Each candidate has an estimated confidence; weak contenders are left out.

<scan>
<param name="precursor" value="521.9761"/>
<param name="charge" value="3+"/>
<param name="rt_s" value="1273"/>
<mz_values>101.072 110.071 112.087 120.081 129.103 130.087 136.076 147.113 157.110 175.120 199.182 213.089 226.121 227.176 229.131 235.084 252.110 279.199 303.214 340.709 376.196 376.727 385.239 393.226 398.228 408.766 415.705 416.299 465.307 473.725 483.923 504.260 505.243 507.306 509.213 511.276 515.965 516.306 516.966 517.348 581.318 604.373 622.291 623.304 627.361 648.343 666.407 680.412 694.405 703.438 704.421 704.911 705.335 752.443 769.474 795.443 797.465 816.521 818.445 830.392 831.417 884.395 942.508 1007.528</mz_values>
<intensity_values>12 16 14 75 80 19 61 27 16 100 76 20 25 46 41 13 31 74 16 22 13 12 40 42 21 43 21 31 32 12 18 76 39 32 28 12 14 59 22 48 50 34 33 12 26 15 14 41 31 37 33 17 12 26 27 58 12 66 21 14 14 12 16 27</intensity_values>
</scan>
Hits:
1. RQGPAALTPDLLRR - good, 90%
Modified residues: none; Theoretical neutral mass: 1562.9005 Da; Share of listed intensity explained: 34%; Order not fixed by the main ion series: R1-A6, P9-D10, L11-R13
Identified fragments:
175.120,y1
504.260,b10²⁺
279.199,y4²⁺
516.306,parent-NH3³⁺
795.443,b8
581.318,b6
385.239,y6²⁺
694.405,b7
1007.528,b10
769.474,y6
752.443,y6-NH3
226.121,internal GPA
398.228,b8²⁺
157.110,y1-H2O
515.965,parent-H2O³⁺
112.087,Imm-R-NH3
666.407,a7
376.727,y6-NH3²⁺
101.072,Imm-Q

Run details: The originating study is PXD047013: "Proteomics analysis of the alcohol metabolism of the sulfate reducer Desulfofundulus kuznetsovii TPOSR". The biological material was derived from Desulfofundulus sp. TPOSR. Recorded for this sample: strain: TPOSR (DSM 110707); genome: GCF_011393055.1; material: cells; treatment: lactate (20 mM) as electron donor; time: mid-exponential phase. Proteolysis was carried out with trypsin. These are HCD spectra acquired on Orbitrap Exploris 480.